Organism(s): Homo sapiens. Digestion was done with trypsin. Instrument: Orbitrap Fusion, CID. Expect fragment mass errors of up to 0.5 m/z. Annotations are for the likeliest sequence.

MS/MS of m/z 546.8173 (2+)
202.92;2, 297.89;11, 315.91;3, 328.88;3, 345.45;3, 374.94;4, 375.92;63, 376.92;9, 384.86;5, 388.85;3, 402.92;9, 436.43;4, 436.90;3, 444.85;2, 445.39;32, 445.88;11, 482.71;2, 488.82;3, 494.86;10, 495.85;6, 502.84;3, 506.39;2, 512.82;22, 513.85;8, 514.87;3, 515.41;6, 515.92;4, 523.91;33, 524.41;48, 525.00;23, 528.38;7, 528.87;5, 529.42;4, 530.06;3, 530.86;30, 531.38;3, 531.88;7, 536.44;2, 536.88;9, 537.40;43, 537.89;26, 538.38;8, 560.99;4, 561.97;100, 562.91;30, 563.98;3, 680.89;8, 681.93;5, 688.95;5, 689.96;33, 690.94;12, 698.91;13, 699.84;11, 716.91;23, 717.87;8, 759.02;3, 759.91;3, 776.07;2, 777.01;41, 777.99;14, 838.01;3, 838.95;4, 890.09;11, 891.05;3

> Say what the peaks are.
202.92 = b2; 297.89 = b3-H2O; 315.91 = b3; 375.92 = y1; 376.92 = y1 M+1; 384.86 = b4-H2O; 402.92 = b4; 445.39 = y5++; 512.82 = b5-H2O; 530.86 = b5; 537.40 = precursor-H2O++; 561.97 = y2; 562.91 = y2 M+1; 689.96 = y3; 690.94 = y3 M+1; 698.91 = b6-H2O; 716.91 = b6; 717.87 = b6 M+1; 759.02 = y4-H2O; 777.01 = y4; 777.99 = y4 M+1; 890.09 = y5; 891.05 = y5 M+1

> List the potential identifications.
TTLSQWK[TMT6plex] - 98%

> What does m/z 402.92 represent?
The annotation at m/z 402.92 is b4, which stands for the first 4 residues (TTLS), charge 1+.

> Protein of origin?
Chordin-like protein 1 (CHRDL1, Q9BU40), residues 411 to 417.

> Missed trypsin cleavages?
Missed sites: 0.